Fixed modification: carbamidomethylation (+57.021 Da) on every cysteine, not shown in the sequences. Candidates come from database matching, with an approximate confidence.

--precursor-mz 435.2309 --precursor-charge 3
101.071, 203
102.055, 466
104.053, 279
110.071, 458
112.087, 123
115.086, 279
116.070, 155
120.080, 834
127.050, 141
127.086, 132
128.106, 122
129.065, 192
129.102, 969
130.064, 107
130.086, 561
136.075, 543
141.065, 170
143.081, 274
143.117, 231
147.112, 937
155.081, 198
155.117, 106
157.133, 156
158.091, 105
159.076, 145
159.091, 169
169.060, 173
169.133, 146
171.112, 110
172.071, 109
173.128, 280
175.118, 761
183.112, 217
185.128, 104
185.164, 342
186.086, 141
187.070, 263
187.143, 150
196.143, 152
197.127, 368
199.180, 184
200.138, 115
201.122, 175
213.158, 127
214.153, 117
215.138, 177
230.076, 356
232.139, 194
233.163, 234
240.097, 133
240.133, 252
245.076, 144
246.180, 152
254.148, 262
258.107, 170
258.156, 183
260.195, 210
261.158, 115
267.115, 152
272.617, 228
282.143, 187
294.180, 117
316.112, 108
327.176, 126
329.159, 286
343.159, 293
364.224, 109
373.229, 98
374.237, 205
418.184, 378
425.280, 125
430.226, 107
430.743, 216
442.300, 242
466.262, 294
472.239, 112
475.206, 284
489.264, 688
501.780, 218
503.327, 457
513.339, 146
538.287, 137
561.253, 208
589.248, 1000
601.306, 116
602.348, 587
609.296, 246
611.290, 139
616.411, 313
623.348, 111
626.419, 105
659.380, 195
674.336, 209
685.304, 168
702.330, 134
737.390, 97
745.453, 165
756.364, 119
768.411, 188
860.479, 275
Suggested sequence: RTCGNILDNLK
Match confidence: firm, 99%
Modified residues: only the fixed ones; Molecular formula: C53H94N18O18S; Calculated monoisotopic mass: 1302.6714 Da; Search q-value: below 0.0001; Residues the ladder does not order: R1-T2
Assigned peaks: 147.112 -> y1, 260.195 -> y2, 374.237 -> y3, 489.264 -> y4, 602.348 -> y5, 258.156 -> b2, 418.184 -> b3, 475.206 -> b4, 589.248 -> b5, 702.330 -> b6, 129.102 -> y1-H2O, 130.086 -> y1-NH3, 472.239 -> y4-NH3, 685.304 -> b6-NH3, 343.159 -> b6-NH3 2+, 561.253 -> a5, 674.336 -> a6, 112.087 -> Imm-R-NH3

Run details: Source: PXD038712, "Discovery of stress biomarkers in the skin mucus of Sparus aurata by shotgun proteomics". The specimen is from Sparus aurata. Gilthead seabream were exposed to mild and more intense levels of different stressors (overcrowding, repeated net-handling, hypoxia) in triplicate tanks, with four fish per tank sampled. Skin mucus proteomes were profiled by shotgun proteomics to find minimally invasive stress biomarkers and stress-related pathway changes. Recorded for this sample: material: skin mucus; treatment: hypoxia. Proteolytic enzyme: trypsin. Instrument of acquisition: Q Exactive.